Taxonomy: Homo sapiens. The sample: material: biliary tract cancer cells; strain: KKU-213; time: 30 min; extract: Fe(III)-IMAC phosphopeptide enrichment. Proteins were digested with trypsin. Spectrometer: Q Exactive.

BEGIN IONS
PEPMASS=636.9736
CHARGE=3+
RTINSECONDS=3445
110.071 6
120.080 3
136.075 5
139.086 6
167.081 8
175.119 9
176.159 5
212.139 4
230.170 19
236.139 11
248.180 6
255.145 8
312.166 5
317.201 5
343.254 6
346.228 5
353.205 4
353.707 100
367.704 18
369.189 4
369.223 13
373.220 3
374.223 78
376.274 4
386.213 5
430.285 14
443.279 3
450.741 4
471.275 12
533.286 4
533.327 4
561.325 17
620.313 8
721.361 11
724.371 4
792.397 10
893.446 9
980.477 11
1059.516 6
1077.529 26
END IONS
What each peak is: 175.119 (y_1) | 386.213 (y_4) | 533.286 (y_5) | 620.313 (y_6) | 721.361 (y_7) | 792.397 (y_8) | 893.446 (y_9) | 980.477 (y_10) | 1077.529 (y_11) | 317.201 (b_1) | 374.223 (b_2) | 471.275 (b_3) | 255.145 (y_2-17) | 312.166 (y_3-17) | 369.189 (y_4-17) | 1059.516 (y_11-18) | 346.228 (a_2) | 443.279 (a_3) | 120.080 (Imm-F) | 230.170 (tag ion)
Candidate: (tmt)-SGPPS(ph)PPSTATSFGGPR
Estimated probability: 99%
Modifications: a TMT 6/10/11-plex tag on the N-terminus and phosphorylation on S5
Elemental formula: C77[13C]4H127N21[15N]O29P
Theoretical neutral mass: 1907.8981 Da
Share of listed intensity explained: 50%
Bond coverage: 12 of 16
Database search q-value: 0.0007
Protein match: Helicase SRCAP (SRCAP, Q6ZRS2)
Residues: 1855-1871
Species: Homo sapiens
Measured neutral mass: 1907.899 Da